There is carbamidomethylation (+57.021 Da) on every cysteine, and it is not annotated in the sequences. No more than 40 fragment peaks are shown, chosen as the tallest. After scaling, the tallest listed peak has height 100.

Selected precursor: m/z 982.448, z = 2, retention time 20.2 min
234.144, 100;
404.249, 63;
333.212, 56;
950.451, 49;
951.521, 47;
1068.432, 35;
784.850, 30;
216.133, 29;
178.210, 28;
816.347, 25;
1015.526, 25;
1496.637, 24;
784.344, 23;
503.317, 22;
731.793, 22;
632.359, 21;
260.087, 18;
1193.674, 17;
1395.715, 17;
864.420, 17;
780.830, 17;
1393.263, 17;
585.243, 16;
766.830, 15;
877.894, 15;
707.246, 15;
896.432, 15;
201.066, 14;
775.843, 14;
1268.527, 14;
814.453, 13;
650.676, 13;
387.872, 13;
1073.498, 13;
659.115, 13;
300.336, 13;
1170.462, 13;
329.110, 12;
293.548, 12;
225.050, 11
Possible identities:
  GDSSSASDNKHM[Oxidation]VEVAVSK [0.99]
Elemental formula: C78H130N24O33S
Monoisotopic mass: 1962.8953 Da
Cleavages seen: 9 of 18
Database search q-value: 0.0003
Protein match: Short-chain dehydrogenase/reductase SDR (Fjoh_0075, A5FNW1)
Protein positions: 62-80
Taxon: Flavobacterium johnsoniae
Measured neutral mass: 1962.881 Da
Order not shown by the fragments: G1-D2, S4-D8, N9-K10, H11-V13, S18-K19
Peak annotations:
234.144, 100 (y2+);
404.249, 63 (y4+);
333.212, 56 (y3+);
950.451, 49 (prec-CH4SO++);
951.521, 47 (y9-CH4SO+);
1068.432, 35 (b11-H2O+);
784.850, 30 (unknown);
216.133, 29 (y2-H2O+);
178.210, 28 (unknown);
816.347, 25 (b16++);
1015.526, 25 (y9+);
1496.637, 24 (unknown);
784.344, 23 (unknown);
503.317, 22 (y5+);
731.793, 22 (unknown);
632.359, 21 (y6+);
260.087, 18 (b3+);
1193.674, 17 (unknown);
1395.715, 17 (y13-CH4SO+);
864.420, 17 (unknown);
780.830, 17 (b15++);
1393.263, 17 (unknown);
585.243, 16 (unknown);
766.830, 15 (unknown);
877.894, 15 (unknown);
707.246, 15 (b8+);
896.432, 15 (y17++);
201.066, 14 (unknown);
775.843, 14 (unknown);
1268.527, 14 (unknown);
814.453, 13 (unknown);
650.676, 13 (unknown);
387.872, 13 (unknown);
1073.498, 13 (unknown);
659.115, 13 (unknown);
300.336, 13 (unknown);
1170.462, 13 (unknown);
329.110, 12 (b4-H2O+);
293.548, 12 (unknown);
225.050, 11 (unknown)

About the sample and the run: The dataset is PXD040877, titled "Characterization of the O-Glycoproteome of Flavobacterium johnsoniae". The material is from Flavobacterium johnsoniae UW101. The sample: strain: UW101; material: soluble fraction; extract: SDS-PAGE gel bands, trypsin digest. For digestion, trypsin was used. Acquired on Orbitrap Fusion Lumos.